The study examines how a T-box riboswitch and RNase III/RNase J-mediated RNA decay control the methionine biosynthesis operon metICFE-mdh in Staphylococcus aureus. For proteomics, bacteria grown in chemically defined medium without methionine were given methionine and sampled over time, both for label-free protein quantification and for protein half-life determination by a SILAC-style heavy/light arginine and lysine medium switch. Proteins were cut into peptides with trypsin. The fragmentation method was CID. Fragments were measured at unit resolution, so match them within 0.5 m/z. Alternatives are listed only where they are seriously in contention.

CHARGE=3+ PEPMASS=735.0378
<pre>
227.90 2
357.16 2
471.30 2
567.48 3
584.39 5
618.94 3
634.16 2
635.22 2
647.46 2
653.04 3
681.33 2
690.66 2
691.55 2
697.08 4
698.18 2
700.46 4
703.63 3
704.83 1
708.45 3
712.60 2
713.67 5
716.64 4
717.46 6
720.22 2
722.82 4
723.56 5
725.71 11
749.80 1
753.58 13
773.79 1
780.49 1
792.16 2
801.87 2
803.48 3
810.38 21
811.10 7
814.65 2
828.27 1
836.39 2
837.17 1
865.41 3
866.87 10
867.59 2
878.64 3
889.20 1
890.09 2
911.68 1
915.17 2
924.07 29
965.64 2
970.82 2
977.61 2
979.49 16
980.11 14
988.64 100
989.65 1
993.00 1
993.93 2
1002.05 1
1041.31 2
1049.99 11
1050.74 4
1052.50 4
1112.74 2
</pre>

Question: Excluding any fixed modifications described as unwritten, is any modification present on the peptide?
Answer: Yes: a heavy SILAC label on K19.

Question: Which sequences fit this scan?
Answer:
#1 NIENLNPGDSVDHFFLVHK[+8.0142] (99%)

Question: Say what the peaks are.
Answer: y10(2+) at 618.94, y13(2+) at 753.58, y14(2+) at 810.38, y15(2+) at 866.87, y16(2+) at 924.07, y17(2+) at 988.64, b5 at 584.39, y17-H2O(2+) at 979.49, b6-NH3 at 681.33

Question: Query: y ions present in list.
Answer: y10, y13, y14, y15, y16 and y17.

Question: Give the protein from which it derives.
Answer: Cmp binding factor 1 (NWMN_1734, A0A0H3KHB0), residues 3 to 21.

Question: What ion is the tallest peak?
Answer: The signal at m/z 988.64 is annotated y17(2+): the last 17 residues (ENLNPGDSVDHFFLVHK), charge 2+.

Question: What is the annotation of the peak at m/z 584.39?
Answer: m/z: 584.39 | Ion: b5 | Description: the first 5 residues (NIENL), charge 1+